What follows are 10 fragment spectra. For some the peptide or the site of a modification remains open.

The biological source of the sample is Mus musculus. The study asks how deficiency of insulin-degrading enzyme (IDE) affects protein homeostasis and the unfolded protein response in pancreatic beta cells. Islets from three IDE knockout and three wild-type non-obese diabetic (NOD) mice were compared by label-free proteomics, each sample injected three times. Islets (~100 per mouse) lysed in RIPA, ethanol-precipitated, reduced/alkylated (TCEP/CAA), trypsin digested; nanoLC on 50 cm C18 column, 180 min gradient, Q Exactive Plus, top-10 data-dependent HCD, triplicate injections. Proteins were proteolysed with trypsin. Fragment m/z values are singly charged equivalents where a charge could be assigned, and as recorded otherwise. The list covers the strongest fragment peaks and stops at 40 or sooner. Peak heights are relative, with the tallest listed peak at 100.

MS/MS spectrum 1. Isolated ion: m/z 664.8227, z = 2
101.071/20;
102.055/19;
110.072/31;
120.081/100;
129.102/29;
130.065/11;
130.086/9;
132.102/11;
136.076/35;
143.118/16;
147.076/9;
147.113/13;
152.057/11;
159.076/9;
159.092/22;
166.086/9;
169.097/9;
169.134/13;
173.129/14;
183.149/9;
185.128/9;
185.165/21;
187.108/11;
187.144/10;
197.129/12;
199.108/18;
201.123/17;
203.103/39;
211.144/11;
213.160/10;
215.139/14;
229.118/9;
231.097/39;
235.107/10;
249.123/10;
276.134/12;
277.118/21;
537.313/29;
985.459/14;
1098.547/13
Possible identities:
* TEIDDFLNSFK | 90%
Precursor mass error: +0.9 ppm | Stretches of unproven order: T1-E2, D4-F10
Peak identities:
  147.11 y1
  985.46 y8
  1098.55 y9
  231.10 b2
  129.10 y1-H2O
  130.09 y1-NH3
  203.10 a2
  102.06 imm. E
  120.08 imm. F

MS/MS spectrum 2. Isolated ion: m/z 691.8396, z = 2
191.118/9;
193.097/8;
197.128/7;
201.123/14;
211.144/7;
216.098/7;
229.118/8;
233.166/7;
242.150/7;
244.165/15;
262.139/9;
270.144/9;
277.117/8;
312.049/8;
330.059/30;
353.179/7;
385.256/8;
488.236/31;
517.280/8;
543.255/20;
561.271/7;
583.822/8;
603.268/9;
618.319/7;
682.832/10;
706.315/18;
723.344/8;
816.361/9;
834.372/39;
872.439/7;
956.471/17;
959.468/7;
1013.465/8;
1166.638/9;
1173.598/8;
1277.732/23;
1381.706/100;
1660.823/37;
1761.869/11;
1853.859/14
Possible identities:
* QLQFFQDVSDR | 90%
Precursor mass error: +1.5 ppm | Stretches of unproven order: Q1-L2, F5-R11
Peak identities:
  1013.47 y8
  242.15 b2
  517.28 b4
  353.18 b3-NH3
  682.83 prec-H2O++

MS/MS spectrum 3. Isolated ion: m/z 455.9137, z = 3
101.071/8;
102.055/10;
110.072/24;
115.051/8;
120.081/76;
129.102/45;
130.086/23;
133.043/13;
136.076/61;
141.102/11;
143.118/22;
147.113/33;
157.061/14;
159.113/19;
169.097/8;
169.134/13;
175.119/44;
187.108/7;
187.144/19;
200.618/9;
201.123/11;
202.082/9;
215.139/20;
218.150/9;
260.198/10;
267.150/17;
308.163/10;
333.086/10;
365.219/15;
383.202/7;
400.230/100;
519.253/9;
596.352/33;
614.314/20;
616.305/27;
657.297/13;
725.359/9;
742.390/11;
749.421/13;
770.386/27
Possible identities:
* YLHENLPVPQR | 90%
Precursor mass error: -0.6 ppm | Stretches of unproven order: Y1-N5, P7-V8, P9-Q10
Peak identities:
  175.12 y1
  400.23 y3
  200.62 y3++
  596.35 y5
  657.30 b5
  770.39 b6
  383.20 y3-NH3
  742.39 a6
  101.07 imm. Q
  102.06 imm. E
  110.07 imm. H
  136.08 imm. Y

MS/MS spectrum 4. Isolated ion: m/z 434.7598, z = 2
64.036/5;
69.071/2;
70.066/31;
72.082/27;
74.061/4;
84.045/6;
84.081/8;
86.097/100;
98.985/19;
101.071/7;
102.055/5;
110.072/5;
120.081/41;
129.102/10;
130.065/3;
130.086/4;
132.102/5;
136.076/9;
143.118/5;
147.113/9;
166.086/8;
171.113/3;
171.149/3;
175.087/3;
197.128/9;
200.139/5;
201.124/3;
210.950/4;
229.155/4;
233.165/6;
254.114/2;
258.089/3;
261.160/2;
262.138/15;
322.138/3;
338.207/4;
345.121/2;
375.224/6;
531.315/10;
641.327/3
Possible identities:
* [Gln->pyro-Glu]-QILGVIDK | 98%
Precursor mass error: -1.8 ppm | Stretches of unproven order: Q1-L3, G4-V5
Peak identities:
  147.11 y1
  262.14 y2
  375.22 y3
  531.32 y5
  338.21 b3
  129.10 y1-H2O
  130.09 y1-NH3
  84.05 a1
  197.13 a2
  143.12 internal-LG-CO
  171.11 internal-LG
  72.08 imm. V
  84.08 imm. K-NH3
  86.10 imm. L/I
  101.07 imm. Q

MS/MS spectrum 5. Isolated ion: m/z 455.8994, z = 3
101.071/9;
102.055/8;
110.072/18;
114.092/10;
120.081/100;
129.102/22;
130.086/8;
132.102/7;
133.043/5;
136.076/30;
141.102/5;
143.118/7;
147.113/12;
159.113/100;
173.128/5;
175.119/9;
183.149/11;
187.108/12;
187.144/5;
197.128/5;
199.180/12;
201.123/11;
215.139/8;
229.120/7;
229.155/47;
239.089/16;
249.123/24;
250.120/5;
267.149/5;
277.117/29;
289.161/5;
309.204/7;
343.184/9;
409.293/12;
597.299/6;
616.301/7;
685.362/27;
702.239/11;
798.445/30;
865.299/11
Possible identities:
* AVASQLDC[Carbamidomethyl]NFLK | 60%
Peak identities:
  147.11 y1
  685.36 b7
  129.10 y1-H2O
  130.09 y1-NH3
  143.12 a2
  101.07 imm. Q
  120.08 imm. F
  133.04 imm. C(cam)

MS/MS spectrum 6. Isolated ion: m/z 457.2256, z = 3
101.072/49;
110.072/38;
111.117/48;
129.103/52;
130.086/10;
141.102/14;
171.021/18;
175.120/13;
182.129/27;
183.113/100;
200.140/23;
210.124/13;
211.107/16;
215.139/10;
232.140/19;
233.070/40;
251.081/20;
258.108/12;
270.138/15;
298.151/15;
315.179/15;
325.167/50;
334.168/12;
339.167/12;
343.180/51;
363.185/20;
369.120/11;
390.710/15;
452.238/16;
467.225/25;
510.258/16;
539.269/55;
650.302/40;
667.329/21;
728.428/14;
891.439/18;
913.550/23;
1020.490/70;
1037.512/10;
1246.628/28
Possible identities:
* TTIC[Carbamidomethyl]NLYTMPR | 60%
Peak identities:
  175.12 y1
  667.33 y5
  334.17 y5++
  390.71 y6++
  650.30 y5-NH3

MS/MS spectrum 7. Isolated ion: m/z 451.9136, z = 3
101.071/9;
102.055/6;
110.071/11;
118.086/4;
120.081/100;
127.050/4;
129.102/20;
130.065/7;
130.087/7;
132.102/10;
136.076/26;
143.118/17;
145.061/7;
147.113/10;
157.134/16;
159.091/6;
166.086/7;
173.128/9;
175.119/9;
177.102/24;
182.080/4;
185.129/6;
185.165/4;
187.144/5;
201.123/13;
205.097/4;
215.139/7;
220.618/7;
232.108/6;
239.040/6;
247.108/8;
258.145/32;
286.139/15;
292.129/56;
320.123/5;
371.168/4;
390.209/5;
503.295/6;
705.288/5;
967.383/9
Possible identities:
* ALPWSPAQINTR | 90%
Precursor mass error: -0.8 ppm | Stretches of unproven order: A1-L2, P3-Q8, N10-T11
Peak identities:
  175.12 y1
  390.21 y3
  503.30 y4
  185.13 b2
  157.13 a2
  101.07 imm. Q
  159.09 imm. W

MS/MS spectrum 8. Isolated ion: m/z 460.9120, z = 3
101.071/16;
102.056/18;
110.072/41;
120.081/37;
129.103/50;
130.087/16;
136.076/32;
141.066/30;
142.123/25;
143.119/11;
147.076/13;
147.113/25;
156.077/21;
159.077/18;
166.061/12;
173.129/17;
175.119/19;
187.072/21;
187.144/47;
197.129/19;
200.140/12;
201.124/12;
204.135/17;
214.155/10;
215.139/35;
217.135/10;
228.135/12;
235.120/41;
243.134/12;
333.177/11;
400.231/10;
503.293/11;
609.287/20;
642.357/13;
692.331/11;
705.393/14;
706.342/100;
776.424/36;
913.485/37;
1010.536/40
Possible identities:
* ADALPHASSAATIR | 90%
Precursor mass error: -1.1 ppm | Stretches of unproven order: A1-D2, A3-L4, S8-I13
Peak identities:
  175.12 y1
  705.39 y7
  776.42 y8
  913.49 y9
  1010.54 y10
  187.07 b2
  159.08 a2
  110.07 imm. H

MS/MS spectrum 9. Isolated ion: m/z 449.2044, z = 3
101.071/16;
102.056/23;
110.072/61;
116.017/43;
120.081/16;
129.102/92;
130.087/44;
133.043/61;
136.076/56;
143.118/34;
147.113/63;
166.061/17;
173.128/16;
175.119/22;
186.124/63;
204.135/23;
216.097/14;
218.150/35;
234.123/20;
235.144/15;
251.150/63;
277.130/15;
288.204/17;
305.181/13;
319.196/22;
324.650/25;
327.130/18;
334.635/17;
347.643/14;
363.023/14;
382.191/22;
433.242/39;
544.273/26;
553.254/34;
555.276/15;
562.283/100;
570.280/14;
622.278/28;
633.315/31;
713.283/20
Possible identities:
* IHMGNC[Carbamidomethyl]AENTAK | 99%
Precursor mass error: -0.1 ppm | Stretches of unproven order: I1-H2, G4-N5
Peak identities:
  147.11 y1
  218.15 y2
  319.20 y3
  433.24 y4
  562.28 y5
  633.32 y6
  251.15 b2
  382.19 b3
  553.25 b5
  277.13 b5++
  713.28 b6
  129.10 y1-H2O
  130.09 y1-NH3
  544.27 y5-H2O
  216.10 internal-NT
  102.06 imm. E
  110.07 imm. H
  133.04 imm. C(cam)

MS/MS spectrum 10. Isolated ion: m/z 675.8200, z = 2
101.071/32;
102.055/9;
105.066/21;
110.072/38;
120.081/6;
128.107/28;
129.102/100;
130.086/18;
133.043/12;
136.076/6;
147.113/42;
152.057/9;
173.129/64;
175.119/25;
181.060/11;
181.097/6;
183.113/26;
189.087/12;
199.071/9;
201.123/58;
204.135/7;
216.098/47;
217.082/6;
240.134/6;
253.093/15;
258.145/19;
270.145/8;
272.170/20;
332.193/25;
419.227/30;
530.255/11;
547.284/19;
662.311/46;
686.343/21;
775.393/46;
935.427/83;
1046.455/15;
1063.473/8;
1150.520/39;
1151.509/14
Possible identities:
* VTSQC[Carbamidomethyl]LDQSGQK | 99%
Precursor mass error: +0.7 ppm | Stretches of unproven order: V1-T2, S3-Q4, G10-Q11
Peak identities:
  147.11 y1
  332.19 y3
  419.23 y4
  547.28 y5
  662.31 y6
  775.39 y7
  935.43 y8
  1150.52 y10
  201.12 b2
  129.10 y1-H2O
  130.09 y1-NH3
  258.15 y2-NH3
  530.26 y5-NH3
  1046.46 y9-NH3
  183.11 b2-H2O
  270.15 b3-H2O
  173.13 a2
  189.09 internal-TS
  216.10 internal-SQ
  101.07 imm. Q
  133.04 imm. C(cam)